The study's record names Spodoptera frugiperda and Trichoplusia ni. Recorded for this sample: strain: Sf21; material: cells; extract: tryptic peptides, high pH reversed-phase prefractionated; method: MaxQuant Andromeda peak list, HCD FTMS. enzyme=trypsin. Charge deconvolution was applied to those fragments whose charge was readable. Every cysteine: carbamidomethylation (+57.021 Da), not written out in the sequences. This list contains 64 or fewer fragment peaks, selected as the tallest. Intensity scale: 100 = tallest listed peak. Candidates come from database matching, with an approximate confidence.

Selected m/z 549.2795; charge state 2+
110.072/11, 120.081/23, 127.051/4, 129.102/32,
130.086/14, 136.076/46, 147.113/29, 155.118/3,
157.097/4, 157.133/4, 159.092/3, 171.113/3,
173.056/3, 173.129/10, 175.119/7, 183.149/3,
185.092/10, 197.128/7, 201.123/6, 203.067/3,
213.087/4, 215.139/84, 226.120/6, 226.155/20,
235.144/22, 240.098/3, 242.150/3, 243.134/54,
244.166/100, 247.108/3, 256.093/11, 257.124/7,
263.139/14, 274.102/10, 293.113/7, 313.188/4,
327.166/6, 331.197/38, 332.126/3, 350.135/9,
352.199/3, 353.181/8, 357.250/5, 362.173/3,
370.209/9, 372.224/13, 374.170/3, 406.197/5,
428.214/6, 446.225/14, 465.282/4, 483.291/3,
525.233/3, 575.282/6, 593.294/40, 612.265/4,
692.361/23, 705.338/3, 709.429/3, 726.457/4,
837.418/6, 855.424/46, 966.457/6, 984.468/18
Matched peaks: 147.11 (y1), 244.17 (y2), 331.20 (y3), 446.23 (y4), 593.29 (y5), 692.36 (y6), 855.42 (y7), 428.21 (y7^2+), 984.47 (y8), 243.13 (b2), 406.20 (b3), 129.10 (y1-H2O), 130.09 (y1-NH3), 226.16 (y2-H2O), 313.19 (y3-H2O), 575.28 (y5-H2O), 837.42 (y7-H2O), 966.46 (y8-H2O), 215.14 (a2), 157.10 (int SP-CO), 185.09 (int SP), 203.07 (int DS), 235.14 (int YV-CO), 263.14 (int YV), 293.11 (int EY), 332.13 (int FDS-H2O), 350.14 (int FDS), 362.17 (int VFD), 525.23 (int YVFD), 120.08 (imm(F)), 136.08 (imm(Y))
Call: IEYVFDSPK
How sure: 99%
Modifications: none
Elemental formula: C52H76N10O16
Bond coverage: 8 of 8
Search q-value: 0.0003
Neutral mass: 1096.544 Da